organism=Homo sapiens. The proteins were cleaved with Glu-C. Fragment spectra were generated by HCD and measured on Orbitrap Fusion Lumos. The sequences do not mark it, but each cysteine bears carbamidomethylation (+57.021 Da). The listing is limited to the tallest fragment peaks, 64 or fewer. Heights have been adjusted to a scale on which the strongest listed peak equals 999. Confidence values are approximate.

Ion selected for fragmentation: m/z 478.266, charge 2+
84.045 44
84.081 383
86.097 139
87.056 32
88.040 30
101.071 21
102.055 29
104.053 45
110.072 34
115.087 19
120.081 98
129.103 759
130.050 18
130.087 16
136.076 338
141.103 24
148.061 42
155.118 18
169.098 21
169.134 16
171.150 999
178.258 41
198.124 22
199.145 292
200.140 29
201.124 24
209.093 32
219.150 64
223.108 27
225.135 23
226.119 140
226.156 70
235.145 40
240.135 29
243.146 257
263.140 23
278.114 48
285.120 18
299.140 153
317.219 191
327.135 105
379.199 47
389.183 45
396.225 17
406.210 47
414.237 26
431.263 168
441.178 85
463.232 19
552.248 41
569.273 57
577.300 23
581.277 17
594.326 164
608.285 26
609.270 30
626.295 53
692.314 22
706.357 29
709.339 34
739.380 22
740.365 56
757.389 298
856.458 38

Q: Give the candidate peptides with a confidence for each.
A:
1) VVYYNKGL 99%

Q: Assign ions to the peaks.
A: 84.081 immonium K-NH3; 86.097 immonium L/I; 87.056 immonium N; 136.076 immonium Y; 171.150 a2; 199.145 b2; 235.145 internal VY-CO; 243.146 internal NK; 263.140 internal VY; 278.114 internal YN; 299.140 internal YY-CO; 317.219 y3; 327.135 internal YY; 379.199 y6++; 406.210 internal YNK; 414.237 y4-NH3; 431.263 y4; 441.178 internal YYN; 463.232 internal YNKG; 569.273 internal YYNK; 577.300 y5-NH3; 594.326 y5; 740.365 y6-NH3; 757.389 y6; 856.458 y7

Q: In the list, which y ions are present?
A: y3, y4, y5, y6 and y7.